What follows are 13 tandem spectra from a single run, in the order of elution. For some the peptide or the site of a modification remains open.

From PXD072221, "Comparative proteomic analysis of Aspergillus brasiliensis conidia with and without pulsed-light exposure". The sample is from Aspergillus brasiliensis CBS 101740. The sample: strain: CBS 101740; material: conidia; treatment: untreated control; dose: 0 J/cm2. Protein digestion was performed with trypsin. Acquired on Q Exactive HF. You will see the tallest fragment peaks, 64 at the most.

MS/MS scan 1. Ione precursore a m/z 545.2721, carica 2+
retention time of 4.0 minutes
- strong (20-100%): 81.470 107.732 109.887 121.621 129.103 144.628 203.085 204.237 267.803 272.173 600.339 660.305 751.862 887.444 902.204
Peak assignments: 272.173 is y2 +PR, 600.339 is y5 +AKE, 887.444 is y8 +ESA, 203.085 is b2 +AM
Candidate: AMESAAKEPR (probable, 90%)
Elemental formula: C44H76N14O16S | Calculated mass: 1088.5284 Da | Explained intensity: 28% | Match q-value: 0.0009 | Precursor neutral mass: 1088.530 Da | Order not shown by the fragments: A1-M2, E3-A5, A6-E8, P9-R10

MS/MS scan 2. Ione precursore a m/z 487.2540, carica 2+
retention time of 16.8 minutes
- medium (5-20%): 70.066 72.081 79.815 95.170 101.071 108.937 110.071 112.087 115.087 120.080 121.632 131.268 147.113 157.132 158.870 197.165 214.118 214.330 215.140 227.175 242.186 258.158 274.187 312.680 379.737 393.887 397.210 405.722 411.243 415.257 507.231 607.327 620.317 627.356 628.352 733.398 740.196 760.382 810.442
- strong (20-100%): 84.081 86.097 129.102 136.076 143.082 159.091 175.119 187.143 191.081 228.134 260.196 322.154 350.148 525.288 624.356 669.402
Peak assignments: 175.119 is y1 +R, 274.187 is y2 +V, 411.243 is y3 +H, 525.288 is y4 +N, 624.356 is y5 +V, 312.680 is y5++, 810.442 is y6 +W, 405.722 is y6++, 350.148 is b2 +YW, 607.327 is y5-NH3, 397.210 is y6-NH3++, 322.154 is a2, 214.118 is internal VN, 72.081 is imm(V), 110.071 is imm(H), 112.087 is imm(R-NH3), 136.076 is imm(Y), 159.091 is imm(W)
Candidate: YWVNHVR (confident, 99%)
Elemental formula: C46H64N14O10 | Calculated mass: 972.4930 Da | Explained intensity: 46% | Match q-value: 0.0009 | Precursor neutral mass: 972.493 Da | Order not shown by the fragments: none

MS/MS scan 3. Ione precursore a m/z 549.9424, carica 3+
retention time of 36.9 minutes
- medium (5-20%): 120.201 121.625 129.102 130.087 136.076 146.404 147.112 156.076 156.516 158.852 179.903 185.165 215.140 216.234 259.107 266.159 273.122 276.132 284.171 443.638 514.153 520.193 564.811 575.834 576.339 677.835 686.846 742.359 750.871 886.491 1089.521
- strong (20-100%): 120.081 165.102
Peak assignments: 147.112 is y1 +K, 284.171 is y2 +H, 564.811 is y9++, 686.846 is y11++ +ED, 750.871 is y12++ +Q, 276.132 is b2 +FQ, 129.102 is y1-H2O, 130.087 is y1-NH3, 266.159 is y2-H2O, 677.835 is y11-H2O++, 259.107 is b2-NH3, 742.359 is b12-H2O++, 120.081 is imm(F)
Candidate: FQEDGRELEFIHK (probable, 90%)
Elemental formula: C74H110N20O23 | Calculated mass: 1646.8053 Da | Explained intensity: 59% | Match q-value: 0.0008 | Precursor neutral mass: 1646.805 Da | Order not shown by the fragments: E3-D4, G5-I11

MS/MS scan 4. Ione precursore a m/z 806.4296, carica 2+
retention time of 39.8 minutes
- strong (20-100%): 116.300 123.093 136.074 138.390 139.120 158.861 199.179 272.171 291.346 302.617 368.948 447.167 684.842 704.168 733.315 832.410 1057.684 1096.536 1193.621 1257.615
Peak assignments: 272.171 is y2 +PR, 733.315 is y6, 832.410 is y7 +V, 1257.615 is y11, 684.842 is y12-NH3++, 1193.621 is b11-H2O, 199.179 is a2
Candidate: LIQPQTVVM[+15.9949]GQEPR (probable, 90%)
Elemental formula: C69H118N20O22S | Calculated mass: 1610.8450 Da | Explained intensity: 48% | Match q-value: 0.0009 | Precursor neutral mass: 1610.845 Da | Order not shown by the fragments: L1-Q3, P4-V7, M9-E12, P13-R14

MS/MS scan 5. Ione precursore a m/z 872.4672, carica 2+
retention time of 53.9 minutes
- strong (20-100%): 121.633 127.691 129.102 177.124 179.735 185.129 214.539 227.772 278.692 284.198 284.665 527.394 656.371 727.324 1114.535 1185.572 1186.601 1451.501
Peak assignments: 656.371 is y6, 1114.535 is y10, 1185.572 is y11 +A, 185.129 is b2 +IA, 284.198 is b3 +V
Candidate: IAVFKAEVDDGPDVLR (probable, 90%)
Elemental formula: C78H126N20O25 | Calculated mass: 1742.9203 Da | Explained intensity: 38% | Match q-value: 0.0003 | Precursor neutral mass: 1742.920 Da | Order not shown by the fragments: I1-A2, F4-K5, E7-D10, G11-R16

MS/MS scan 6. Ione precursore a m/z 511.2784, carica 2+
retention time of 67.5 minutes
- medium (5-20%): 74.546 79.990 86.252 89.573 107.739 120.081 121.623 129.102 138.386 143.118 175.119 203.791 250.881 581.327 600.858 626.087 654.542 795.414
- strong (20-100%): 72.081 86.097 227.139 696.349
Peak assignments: 175.119 is y1 +R, 581.327 is y4 +FMK, 696.349 is y5 +D, 795.414 is y6 +V, 227.139 is b2 +[+42.0106]-AL, 72.081 is imm(V), 86.097 is imm(L/I), 120.081 is imm(F)
Candidate: [+42.0106]-ALVDFMKR (confident, 99%)
Elemental formula: C46H76N12O12S | Calculated mass: 1020.5426 Da | Explained intensity: 71% | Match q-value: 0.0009 | Precursor neutral mass: 1020.542 Da | Order not shown by the fragments: A1-L2, F5-K7

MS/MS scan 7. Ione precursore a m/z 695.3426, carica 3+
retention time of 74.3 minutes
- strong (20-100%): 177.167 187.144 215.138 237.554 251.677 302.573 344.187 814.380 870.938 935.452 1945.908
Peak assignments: 814.380 is y13++, 870.938 is y14++ +L, 935.452 is y15++ +E, 215.138 is b2 +TL, 344.187 is b3 +E, 187.144 is a2
Candidate: TLELFTEIAEDREQFDK (possible, 60%) / none of these (possible, 40%)
Precursor neutral mass: 2083.006 Da

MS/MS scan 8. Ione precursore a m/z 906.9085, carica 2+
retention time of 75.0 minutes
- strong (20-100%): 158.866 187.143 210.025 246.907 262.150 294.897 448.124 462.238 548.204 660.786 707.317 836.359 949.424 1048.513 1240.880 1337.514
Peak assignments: 262.150 is y2 +SR, 707.317 is y6, 836.359 is y7 +E, 1048.513 is y9 +VI
Candidate: AQDSFDTVIEGWSDSR (probable, 90%)
Elemental formula: C77H113N21O30 | Calculated mass: 1811.7962 Da | Explained intensity: 26% | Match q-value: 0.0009 | Precursor neutral mass: 1811.802 Da | Order not shown by the fragments: A1-T7, V8-I9, G11-D14, S15-R16

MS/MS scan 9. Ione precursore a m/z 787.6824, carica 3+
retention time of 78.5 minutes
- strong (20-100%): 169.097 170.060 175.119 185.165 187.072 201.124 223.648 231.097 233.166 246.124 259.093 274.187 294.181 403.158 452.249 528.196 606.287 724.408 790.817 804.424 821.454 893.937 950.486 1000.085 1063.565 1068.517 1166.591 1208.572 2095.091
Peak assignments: 294.181 is y2 +FK, 452.249 is y4 +SA, 821.454 is y7 +QQL, 950.486 is y8 +E, 1063.565 is y9 +L, 187.072 is b2 +GE, 804.424 is y7-NH3, 528.196 is b5-H2O
Candidate: GETEEEYNWC[+57.0215]LEQQLSAFK (probable, 90%)
Elemental formula: C103H149N25O37S | Calculated mass: 2360.0267 Da | Explained intensity: 39% | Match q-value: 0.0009 | Precursor neutral mass: 2360.025 Da | Order not shown by the fragments: G1-E2, T3-C10, Q13-L15, S16-A17, F18-K19

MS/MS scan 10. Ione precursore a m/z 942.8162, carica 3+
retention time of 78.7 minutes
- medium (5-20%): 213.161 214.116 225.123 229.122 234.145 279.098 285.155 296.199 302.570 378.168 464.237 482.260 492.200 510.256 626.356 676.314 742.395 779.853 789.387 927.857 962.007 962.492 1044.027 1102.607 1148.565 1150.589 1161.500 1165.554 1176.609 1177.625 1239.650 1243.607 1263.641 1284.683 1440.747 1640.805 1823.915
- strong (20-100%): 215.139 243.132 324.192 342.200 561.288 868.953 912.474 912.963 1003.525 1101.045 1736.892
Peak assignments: 234.145 is y2 +SK, 464.237 is y4 +TE, 561.288 is y5 +P, 676.314 is y6 +D, 789.387 is y7 +L, 1102.607 is y10 +VTL, 1239.650 is y11 +H, 1736.892 is y16, 868.953 is y16++, 962.007 is y18++ +VS, 1101.045 is y20++ +DY, 1150.589 is y21++ +V, 243.132 is b2 +EL, 342.200 is b3 +V, 626.356 is b6 +ANV, 1003.525 is b9 +DYV, 1823.915 is b17, 912.474 is b17++, 225.123 is b2-H2O, 324.192 is b3-H2O, 510.256 is b5-NH3, 215.139 is a2, 213.161 is internal LV, 279.098 is internal DY, 285.155 is internal VAN, 378.168 is internal VDY
Candidate: ELVANVDYVSPEGTLHVTLLDPTESK (confident, 99%)
Elemental formula: C125H200N30O44 | Calculated mass: 2825.4335 Da | Explained intensity: 71% | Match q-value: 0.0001 | Precursor neutral mass: 2825.427 Da | Order not shown by the fragments: E1-L2, A4-N5, D7-Y8, P11-L15, T18-L19, T23-E24, S25-K26

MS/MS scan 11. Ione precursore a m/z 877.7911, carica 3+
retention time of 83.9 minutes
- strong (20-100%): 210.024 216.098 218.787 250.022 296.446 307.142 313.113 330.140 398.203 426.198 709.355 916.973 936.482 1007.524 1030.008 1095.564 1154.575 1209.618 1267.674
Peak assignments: 307.142 is y2 +C[+57.0215]K, 709.355 is y6, 936.482 is y8 +QV, 1007.524 is y9 +A, 1154.575 is y10 +F, 1267.674 is y11 +L, 916.973 is y16++, 216.098 is b2 +QS, 330.140 is b3 +N, 1030.008 is y18-NH3++, 313.113 is b3-NH3, 426.198 is b4-NH3, 1209.618 is b11-H2O
Candidate: QSNILQDIDSLHLFAQVTTSIC[+57.0215]K (probable, 90%)
Elemental formula: C114H187N31O38S | Calculated mass: 2630.3374 Da | Explained intensity: 69% | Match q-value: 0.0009 | Precursor neutral mass: 2630.351 Da | Order not shown by the fragments: Q1-S2, I4-D7, I8-H12, Q16-V17, T18-I21, C22-K23

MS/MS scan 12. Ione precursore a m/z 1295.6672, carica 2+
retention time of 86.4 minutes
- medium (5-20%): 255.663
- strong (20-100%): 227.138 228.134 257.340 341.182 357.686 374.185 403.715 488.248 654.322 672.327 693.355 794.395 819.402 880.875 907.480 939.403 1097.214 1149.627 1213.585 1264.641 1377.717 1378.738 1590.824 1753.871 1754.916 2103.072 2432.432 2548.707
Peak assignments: 693.355 is y6, 794.395 is y7 +T, 907.480 is y8 +L, 1149.627 is y10 +NK, 1264.641 is y11 +D, 1377.717 is y12 +I, 1590.824 is y14 +NV, 2103.072 is y18, 227.138 is b2 +[+42.0106]-AL, 341.182 is b3 +N, 488.248 is b4 +F, 1213.585 is b10, 672.327 is b6-H2O, 819.402 is b7-H2O, 228.134 is internal LN
Candidate: [+42.0106]-ALNFTTFYNVIDNKLTSTTQTR (probable, 90%)
Elemental formula: C115H180N30O38 | Calculated mass: 2589.3075 Da | Explained intensity: 66% | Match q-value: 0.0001 | Precursor neutral mass: 2589.320 Da | Order not shown by the fragments: A1-L2, T5-Y8, N9-V10, N13-K14, S17-R22

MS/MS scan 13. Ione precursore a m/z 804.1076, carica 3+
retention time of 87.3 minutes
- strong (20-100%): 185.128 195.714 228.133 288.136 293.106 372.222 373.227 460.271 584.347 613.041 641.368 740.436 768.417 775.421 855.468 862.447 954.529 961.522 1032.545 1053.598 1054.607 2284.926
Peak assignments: 460.271 is y4, 775.421 is y7 +TVD, 862.447 is y8 +S, 961.522 is y9 +V, 1032.545 is y10 +A, 185.128 is b2 +AL, 768.417 is b7
Candidate: ALNEINIPIAESIAVSTVDEALK (probable, 90%)
Elemental formula: C106H180N26O37 | Calculated mass: 2409.3003 Da | Explained intensity: 36% | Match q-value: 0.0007 | Precursor neutral mass: 2409.301 Da | Order not shown by the fragments: A1-L2, N3-I7, P8-I13, T17-D19, E20-K23